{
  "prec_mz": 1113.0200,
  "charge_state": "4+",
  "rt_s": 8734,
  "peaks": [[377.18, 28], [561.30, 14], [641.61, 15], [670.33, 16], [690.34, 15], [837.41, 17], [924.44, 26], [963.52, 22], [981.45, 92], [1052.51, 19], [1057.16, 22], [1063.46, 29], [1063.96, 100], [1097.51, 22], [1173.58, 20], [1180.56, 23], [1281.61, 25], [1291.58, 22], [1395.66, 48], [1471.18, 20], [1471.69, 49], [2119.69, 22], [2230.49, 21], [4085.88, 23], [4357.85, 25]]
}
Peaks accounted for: y3 = 377.18; y5 = 561.30; y6 = 690.34; y7 = 837.41; y8 = 924.44; y9 = 1052.51; y10 = 1180.56; y11 = 1281.61; y12 = 1395.66; b26²⁺ = 1471.18; b26²⁺ iso1 = 1471.69
Shortlist:
* QTGRPEMVVGWYHSHPGFGC(cam)WLSGVDINTQQSFEALSDR 90%
Theoretical neutral mass: 4448.0491 Da
Bonds covered: 10 of 38
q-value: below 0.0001
Organism: Caenorhabditis elegans
Order not fixed by the main ion series: Q1-D26, A35-L36, S37-R39

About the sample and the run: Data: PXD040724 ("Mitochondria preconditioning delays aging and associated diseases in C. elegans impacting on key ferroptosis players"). The sample was prepared from Caenorhabditis elegans. Cleavage enzyme: trypsin. Spectra were acquired on Q Exactive.